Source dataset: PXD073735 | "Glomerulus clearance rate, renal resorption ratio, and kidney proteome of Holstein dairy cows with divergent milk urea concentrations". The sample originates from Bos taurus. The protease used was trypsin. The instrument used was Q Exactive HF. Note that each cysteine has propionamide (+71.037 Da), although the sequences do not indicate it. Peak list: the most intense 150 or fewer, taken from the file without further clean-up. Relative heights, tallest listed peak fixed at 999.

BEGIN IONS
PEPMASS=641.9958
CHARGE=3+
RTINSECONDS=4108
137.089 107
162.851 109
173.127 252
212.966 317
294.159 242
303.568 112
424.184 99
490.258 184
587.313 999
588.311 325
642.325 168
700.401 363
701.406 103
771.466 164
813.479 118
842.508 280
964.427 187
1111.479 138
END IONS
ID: YLVQDTDEFILPTGANK
Assignment confidence: high
PTMs: none
Elemental formula: C87H134N20O29
Calculated monoisotopic mass: 1922.9626 Da
Mass error: +1.6 ppm
Share of listed intensity explained: 55%
Bond coverage: 5 of 16
Peaks accounted for:
y6(2+) 294.159
y5 490.258
y6 587.313
y7 700.401
y7 13C 701.406
y8 813.479
b8 964.427
b9 1111.479